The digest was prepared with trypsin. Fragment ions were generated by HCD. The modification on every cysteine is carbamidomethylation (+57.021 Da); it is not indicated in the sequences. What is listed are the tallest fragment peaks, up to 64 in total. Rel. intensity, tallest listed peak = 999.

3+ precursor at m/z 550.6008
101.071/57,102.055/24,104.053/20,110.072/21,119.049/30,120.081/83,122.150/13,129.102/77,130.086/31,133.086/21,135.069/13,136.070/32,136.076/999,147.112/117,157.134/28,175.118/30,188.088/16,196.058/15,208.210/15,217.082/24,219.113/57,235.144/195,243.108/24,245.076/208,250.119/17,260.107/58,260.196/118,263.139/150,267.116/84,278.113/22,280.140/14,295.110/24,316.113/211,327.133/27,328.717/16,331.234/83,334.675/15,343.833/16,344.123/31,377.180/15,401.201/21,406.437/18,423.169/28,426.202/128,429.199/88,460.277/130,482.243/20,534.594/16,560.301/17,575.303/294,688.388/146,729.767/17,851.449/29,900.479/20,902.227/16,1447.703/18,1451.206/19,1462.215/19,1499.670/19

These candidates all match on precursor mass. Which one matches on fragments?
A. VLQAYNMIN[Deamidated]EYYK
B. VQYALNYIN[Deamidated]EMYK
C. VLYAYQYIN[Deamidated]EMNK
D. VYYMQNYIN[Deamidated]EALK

Answer: D
b and y ions matched to peaks: 1 for A, 1 for B, 1 for C and 9 for D.

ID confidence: firm
Fragment matches:
101.07  imm Q
102.06  imm E
104.05  imm M
129.10  y1-H2O
130.09  y1-NH3
136.08  imm Y
147.11  y1
217.08  internal N[Deamidated]E-CO
235.14  a2
243.11  internal QN
245.08  internal N[Deamidated]E
250.12  internal NY-CO
260.11  internal MQ
260.20  y2
263.14  b2
267.12  internal YM-CO
278.11  internal NY
295.11  internal YM
316.11  internal N[Deamidated]EA
327.13  internal YY
331.23  y3
423.17  internal YMQ
426.20  b3
429.20  internal IN[Deamidated]EA
460.28  y4
575.30  y5
688.39  y6
851.45  y7